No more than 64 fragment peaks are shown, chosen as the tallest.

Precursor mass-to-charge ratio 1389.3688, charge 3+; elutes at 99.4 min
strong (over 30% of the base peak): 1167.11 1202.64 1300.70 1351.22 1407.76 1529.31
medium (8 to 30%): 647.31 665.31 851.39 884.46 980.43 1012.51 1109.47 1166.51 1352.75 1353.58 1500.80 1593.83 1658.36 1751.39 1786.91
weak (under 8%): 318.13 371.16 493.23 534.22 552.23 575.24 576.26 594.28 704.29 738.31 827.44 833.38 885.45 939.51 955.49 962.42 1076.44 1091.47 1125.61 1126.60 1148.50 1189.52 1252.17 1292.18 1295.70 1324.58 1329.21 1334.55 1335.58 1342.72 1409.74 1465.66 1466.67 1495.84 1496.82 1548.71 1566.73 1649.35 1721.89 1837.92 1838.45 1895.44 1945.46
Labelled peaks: y27++ 1300.70, y28++ 1351.22, y24++ 1167.11, y29++ 1407.76, y31++ 1529.31, y25++ 1202.64, y34++ 1751.39, y33++ 1658.36, y32++ 1593.83, y30++ 1500.80, y12 1012.51, b6 665.31, b8 980.43, b7 851.39, y10 884.46, b9 1109.47, y35++ 1786.91, b10 1166.51, b6-H2O 647.31, y13 1125.61, b12 M+1 1466.67, y15 1295.70, b12 1465.66, y20++ 939.51, y28-NH3++ 1342.72, b5 594.28, b13 1566.73, y33-H2O++ 1649.35, b7-H2O 833.38, b4 493.23, y17 1495.84, y9 827.44, y27-NH3++ 1292.18, b8-H2O 962.42, b9-H2O 1091.47, y19 1721.89, y38++ 1945.46, b10-H2O 1148.50, internal TDT 318.13, b13-H2O 1548.71, y11 955.49, y26++ 1252.17, b5-H2O 576.26
Hits:
1. YITDTAWEEGWITPVAPTQERPESIGIIGAGPGGLAAADR 0.99
Chemical formula: C186H285N49O60
Theoretical neutral mass: 4165.0756 Da
Precursor mass error: +2.1 ppm
Intensity explained: 85%
Bond coverage: 23 of 39
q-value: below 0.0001
Protein: Glutamate synthase (NADPH) small subunit (Pden_0490, A1AZA8)
Taxon: Paracoccus denitrificans
Observed mass: 4165.085 Da

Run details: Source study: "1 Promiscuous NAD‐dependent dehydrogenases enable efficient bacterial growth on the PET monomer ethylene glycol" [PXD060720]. Sample: Paracoccus denitrificans SD1. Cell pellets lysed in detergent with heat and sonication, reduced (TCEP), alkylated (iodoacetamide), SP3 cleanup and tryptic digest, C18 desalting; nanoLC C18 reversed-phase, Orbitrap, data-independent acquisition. Sample conditions: material: cells. Protein digestion was performed with trypsin. The mass spectrometer used was Orbitrap Exploris 480, with HCD as the fragmentation method.